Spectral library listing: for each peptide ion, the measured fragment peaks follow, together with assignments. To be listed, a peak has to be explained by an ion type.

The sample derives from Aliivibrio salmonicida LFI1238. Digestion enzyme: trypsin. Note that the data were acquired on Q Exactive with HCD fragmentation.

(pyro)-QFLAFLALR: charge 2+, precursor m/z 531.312
84.045:12 a1
86.097:999 imm. L/I
120.081:229 imm. F
157.133:46 internal LA-28
158.092:39 y1-17
175.119:182 y1
185.129:41 internal LA
191.118:25 internal AF-28
219.112:23 internal AF
231.113:69 a2
233.165:32 internal FL-28
261.159:12 internal FL
271.177:33 y2-17
288.202:66 y2
332.196:31 internal FLA
342.213:27 y3-17
344.197:64 a3
359.240:183 y3
372.191:288 b3
443.229:102 b4
472.324:224 y4
619.392:221 y5
690.427:109 y6
Reliability: 99%

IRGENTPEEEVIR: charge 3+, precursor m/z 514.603
158.092:110 y1-17
175.119:999 y1
188.103:218 internal NT-28
199.108:362 internal TP
216.098:294 internal NT
227.102:457 internal PE
253.166:242 b2-17
270.192:165 b2
271.177:119 y2-17
288.203:236 y2
327.171:110 b6-18^2
327.663:299 b6-17^2
336.177:107 b6^2
356.146:111 internal PEE
387.271:366 y3
427.223:193 y7-18^2
436.229:779 y7^2
456.256:307 b4
457.217:86 internal RGEN
498.304:89 y4-18
516.314:492 y4
570.299:755 b5
643.351:614 a6
645.356:942 y5
653.335:276 b6-18
671.346:664 b6
756.387:273 y6-18
774.398:698 y6
871.451:810 y7
897.441:79 b8
Reliability: 99%

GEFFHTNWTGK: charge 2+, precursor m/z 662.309
101.108:31 imm. K
102.055:53 imm. E
110.071:362 imm. H
120.081:999 imm. F
129.102:472 y1-18
130.086:210 y1-17
147.113:262 y1
159.076:161 a2
159.091:136 imm. W
186.124:133 y2-18
187.071:297 b2
187.108:40 y2-17
204.134:386 y2
216.098:33 internal TN
239.114:71 internal HT
257.139:26 internal FH-28
285.134:84 internal FH
305.182:221 y3
334.139:166 b3
353.156:23 internal HTN
402.177:22 internal TNW
413.204:90 y7-18^2
422.208:174 y7^2
432.202:27 internal FFH
486.738:40 y8-18^2
491.261:55 y4
495.742:54 y8^2
569.278:39 y9^2
569.778:43 y9^2 isotope
590.271:62 a5
605.303:77 y5
618.267:46 b5
653.304:35 parent-18^2
653.806:38 parent-18^2 isotope
706.351:197 y6
719.314:36 b6
815.348:23 b7-18
825.401:48 y7-18
833.358:49 b7
843.410:183 y7
990.474:43 y8
1019.433:25 b8
Reliability: 99%

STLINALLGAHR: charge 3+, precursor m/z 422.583
110.071:185 imm. H
158.092:229 y1-17
161.092:474 a2
171.076:165 b2-18
175.119:543 y1
189.087:388 b2
277.163:89 y5^2
284.160:251 b3-18
299.171:388 internal INA
312.177:98 y2
341.218:109 internal LIN
383.212:55 y3
412.255:160 internal LINA
426.245:61 y8^2
440.236:999 y4
553.320:783 y5
666.404:225 y6
737.441:204 y7
851.483:250 y8
Reliability: 99%

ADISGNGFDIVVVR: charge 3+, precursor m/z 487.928
120.081:999 imm. F
158.092:91 y1-17
159.076:115 a2
175.119:538 y1
187.071:143 b2
257.160:150 y2-17
258.144:133 internal ISG
274.187:192 y2
373.255:534 y3
472.324:621 y4
585.408:192 y5
700.434:292 y6
Reliability: 99%